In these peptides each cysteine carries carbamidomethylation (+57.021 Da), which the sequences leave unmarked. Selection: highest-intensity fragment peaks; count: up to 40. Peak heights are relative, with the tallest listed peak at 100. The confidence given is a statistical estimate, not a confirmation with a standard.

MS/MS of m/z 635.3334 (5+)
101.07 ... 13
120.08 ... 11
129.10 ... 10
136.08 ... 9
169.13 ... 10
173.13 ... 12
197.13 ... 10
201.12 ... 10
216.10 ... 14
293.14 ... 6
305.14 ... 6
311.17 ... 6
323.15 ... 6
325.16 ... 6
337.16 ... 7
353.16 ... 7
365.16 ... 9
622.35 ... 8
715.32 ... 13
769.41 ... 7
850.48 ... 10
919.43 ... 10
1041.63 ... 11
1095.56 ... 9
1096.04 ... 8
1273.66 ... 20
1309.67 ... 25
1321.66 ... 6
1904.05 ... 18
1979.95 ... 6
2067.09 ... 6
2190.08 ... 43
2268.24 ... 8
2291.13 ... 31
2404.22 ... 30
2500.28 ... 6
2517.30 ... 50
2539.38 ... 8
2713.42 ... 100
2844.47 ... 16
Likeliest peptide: none found

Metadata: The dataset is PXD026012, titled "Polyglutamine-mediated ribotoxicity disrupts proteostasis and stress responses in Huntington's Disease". Organisms in this study: Homo sapiens and Mus musculus. Conditions of this sample: method: HCD, Orbitrap MS/MS peak list (MaxQuant). The proteins had been digested by trypsin. Fragment peaks have been charge-reduced to 1+ wherever their charge could be determined.